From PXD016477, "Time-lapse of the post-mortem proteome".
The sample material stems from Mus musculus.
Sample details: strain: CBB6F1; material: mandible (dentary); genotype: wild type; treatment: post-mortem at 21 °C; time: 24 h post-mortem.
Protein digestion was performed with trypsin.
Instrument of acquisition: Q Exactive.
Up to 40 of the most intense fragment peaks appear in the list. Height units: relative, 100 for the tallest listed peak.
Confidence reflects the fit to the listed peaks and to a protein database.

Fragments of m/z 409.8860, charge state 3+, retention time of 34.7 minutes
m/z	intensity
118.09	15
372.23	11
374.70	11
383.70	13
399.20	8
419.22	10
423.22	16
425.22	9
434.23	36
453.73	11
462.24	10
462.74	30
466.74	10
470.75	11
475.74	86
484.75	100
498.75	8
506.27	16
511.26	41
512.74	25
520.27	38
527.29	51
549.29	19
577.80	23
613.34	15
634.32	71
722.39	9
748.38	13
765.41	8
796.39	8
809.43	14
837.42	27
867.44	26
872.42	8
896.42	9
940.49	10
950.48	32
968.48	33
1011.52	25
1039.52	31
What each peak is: 118.09 y1, 796.39 b8, 867.44 b9, 434.23 b9²⁺, 968.48 b10, 484.75 b10²⁺, 1039.52 b11, 520.27 b11²⁺, 425.22 b9-H2O²⁺, 950.48 b10-H2O, 475.74 b10-H2O²⁺, 511.26 b11-H2O²⁺, 940.49 a10
ID: TTSHGRVGATAAV - leaning
Observed mass: 1226.636 Da